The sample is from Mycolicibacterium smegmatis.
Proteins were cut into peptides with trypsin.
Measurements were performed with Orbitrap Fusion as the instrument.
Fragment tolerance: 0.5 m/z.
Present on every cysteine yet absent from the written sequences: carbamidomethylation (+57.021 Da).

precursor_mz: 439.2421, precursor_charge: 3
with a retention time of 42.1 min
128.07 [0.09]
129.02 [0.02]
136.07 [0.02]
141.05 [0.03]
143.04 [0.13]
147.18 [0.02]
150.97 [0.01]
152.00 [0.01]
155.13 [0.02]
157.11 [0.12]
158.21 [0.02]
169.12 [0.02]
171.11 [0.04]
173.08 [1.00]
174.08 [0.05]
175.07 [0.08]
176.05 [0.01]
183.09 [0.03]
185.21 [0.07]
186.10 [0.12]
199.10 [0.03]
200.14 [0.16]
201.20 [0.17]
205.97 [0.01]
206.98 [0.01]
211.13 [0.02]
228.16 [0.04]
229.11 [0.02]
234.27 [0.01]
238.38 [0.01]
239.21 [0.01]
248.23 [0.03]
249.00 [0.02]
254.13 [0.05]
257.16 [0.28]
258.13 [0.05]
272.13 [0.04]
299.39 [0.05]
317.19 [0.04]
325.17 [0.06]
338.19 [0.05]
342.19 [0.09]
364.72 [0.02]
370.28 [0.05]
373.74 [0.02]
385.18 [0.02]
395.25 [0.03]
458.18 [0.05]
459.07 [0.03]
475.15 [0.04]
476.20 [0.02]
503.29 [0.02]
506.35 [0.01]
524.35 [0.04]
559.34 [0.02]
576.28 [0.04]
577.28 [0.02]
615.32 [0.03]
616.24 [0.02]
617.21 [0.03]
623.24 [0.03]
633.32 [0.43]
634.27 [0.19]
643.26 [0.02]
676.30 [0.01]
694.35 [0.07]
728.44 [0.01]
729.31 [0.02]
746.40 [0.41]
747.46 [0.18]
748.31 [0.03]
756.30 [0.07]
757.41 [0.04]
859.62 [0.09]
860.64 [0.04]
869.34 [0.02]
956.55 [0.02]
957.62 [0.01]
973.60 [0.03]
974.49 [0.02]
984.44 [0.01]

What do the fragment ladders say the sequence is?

The 3+ precursor at m/z 439.2421 corresponds to a neutral mass of 1314.704 Da.

y ladder from the C-terminus, baseline water + proton = 19.018:
y1 175.07: +156.05 = R
y2 338.19: +163.12 = Y
y3 475.15: +136.96 = H
y4 576.28: +101.13 = T
y5 633.32: +57.04 = G
y6 746.40: +113.08 = L/I
y7 859.62: +113.22 = L/I
y8 973.60: +113.98 = N
What remains between the final y ion and the whole peptide (MH+)? 342.11 = a gap, perhaps R + W

b ions in order from the N-terminus, measured from a proton (1.007):
b2 201.20: +200.19 = a gap, perhaps A + E, or L/I + S, or T + V
b3 272.13: +70.93 = A

Given the precursor mass, the b ion at 272.13 and the y ion at 973.60 break bonds that are 70.99 apart: A

From these steps alone: [200.19]AANLLGTHYR. I and L are not distinguished.

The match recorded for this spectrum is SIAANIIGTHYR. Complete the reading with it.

200.19 Da is SI, whose residues add up to 200.116.
The peptide's calculated mass is 1314.704 Da.

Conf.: near certain
Ions assigned:
175.07: y1+
338.19: y2+
475.15: y3+
576.28: y4+
633.32: y5+
317.19: y5++
746.40: y6+
373.74: y6++
859.62: y7+
973.60: y8+
201.20: b2+
272.13: b3+
342.19: b7++
157.11: y1-H2O+
458.18: y3-NH3+
183.09: b2-H2O+
254.13: b3-H2O+
173.08: a2+
577.28: y4+ isotope
634.27: y5+ isotope
747.46: y6+ isotope
860.64: y7+ isotope
974.49: y8+ isotope